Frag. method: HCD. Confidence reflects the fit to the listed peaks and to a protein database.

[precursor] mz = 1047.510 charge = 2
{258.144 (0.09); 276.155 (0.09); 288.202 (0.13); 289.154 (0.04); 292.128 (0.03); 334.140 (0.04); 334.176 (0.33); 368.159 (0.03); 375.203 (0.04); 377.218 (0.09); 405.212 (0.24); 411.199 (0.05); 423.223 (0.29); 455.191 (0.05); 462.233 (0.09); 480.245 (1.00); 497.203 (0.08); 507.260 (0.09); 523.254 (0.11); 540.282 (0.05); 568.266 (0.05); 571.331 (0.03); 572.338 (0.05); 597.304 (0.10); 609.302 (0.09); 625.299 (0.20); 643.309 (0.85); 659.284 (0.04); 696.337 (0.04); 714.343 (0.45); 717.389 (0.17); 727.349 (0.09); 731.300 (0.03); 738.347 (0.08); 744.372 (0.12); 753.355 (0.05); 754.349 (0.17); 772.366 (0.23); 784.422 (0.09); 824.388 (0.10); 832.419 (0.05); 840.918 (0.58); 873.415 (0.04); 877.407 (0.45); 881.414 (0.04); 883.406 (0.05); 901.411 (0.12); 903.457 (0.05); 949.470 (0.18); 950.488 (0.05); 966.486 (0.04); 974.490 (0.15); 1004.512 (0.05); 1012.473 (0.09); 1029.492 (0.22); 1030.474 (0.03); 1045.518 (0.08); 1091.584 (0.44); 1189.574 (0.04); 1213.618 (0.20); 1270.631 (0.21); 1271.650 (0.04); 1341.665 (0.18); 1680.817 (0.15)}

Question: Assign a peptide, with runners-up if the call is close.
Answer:
* GLGGEPGGGAAGPAAAADGGTVDLR	99%

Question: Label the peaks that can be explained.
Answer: y2 at 288.202; y7 at 717.389; y8 at 832.419; y9 at 903.457; y10 at 974.490; y11 at 1045.518; y13 at 1213.618; y14 at 1270.631; y15 at 1341.665; y20 at 1680.817; y20 2+ at 840.918; b7 at 568.266; b8 at 625.299; b10 at 753.355; b11 at 824.388; b12 at 881.414; GTV internal at 258.144; PGGGAA internal at 411.199

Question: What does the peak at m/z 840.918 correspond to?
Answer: Assignment for m/z 840.918: y20 2+, i.e. the last 20 residues (PGGGAAGPAAAADGGTVDLR), charge 2+.

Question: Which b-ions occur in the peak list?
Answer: b7, b8, b10, b11 and b12.

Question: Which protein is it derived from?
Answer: Golgi-resident adenosine 3',5'-bisphosphate 3'-phosphatase (BPNT2, Q9NX62), residues 40 to 64.